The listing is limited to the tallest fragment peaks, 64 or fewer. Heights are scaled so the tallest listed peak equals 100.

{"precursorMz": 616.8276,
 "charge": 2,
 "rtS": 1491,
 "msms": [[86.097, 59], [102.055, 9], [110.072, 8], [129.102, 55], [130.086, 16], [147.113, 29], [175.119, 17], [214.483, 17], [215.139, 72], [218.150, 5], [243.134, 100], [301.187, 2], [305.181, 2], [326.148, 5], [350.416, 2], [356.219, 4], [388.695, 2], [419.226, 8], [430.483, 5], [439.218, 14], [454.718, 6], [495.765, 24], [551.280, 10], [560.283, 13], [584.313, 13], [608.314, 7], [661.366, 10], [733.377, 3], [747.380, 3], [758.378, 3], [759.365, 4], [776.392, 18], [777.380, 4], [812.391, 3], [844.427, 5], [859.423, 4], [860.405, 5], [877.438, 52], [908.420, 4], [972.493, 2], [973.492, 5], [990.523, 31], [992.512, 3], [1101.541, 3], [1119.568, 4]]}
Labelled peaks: 147.113 y1 | 218.150 y2 | 305.181 y3 | 419.226 y4 | 661.366 y6 | 776.392 y7 | 388.695 y7(2+) | 877.438 y8 | 439.218 y8(2+) | 990.523 y9 | 495.765 y9(2+) | 1119.568 y10 | 560.283 y10(2+) | 243.134 b2 | 356.219 b3 | 129.102 y1-H2O | 130.086 y1-NH3 | 758.378 y7-H2O | 759.365 y7-NH3 | 859.423 y8-H2O | 860.405 y8-NH3 | 973.492 y9-NH3 | 551.280 y10-H2O(2+) | 215.139 a2 | 608.314 prec-NH3(2+) | 86.097 immonium L/I | 102.055 immonium E
Best match: LEITDNKNSAK
How sure: almost certain
Elemental formula: C51H89N15O20 | Calculated monoisotopic mass: 1231.6408 Da | Bond coverage: 9 of 10 | Observed mass: 1231.641 Da | Order not fixed by the main ion series: N6-K7

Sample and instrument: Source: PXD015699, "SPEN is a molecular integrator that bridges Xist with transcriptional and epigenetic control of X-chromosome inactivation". This one is from Mus musculus. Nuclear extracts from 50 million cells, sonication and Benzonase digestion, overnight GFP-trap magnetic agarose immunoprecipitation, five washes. Experimental condition: material: nuclear extract; extract: GFP-trap immunoprecipitate. Digestion protease: trypsin. The peptide ions were fragmented by HCD; the mass spectrometer was Q Exactive HF-X.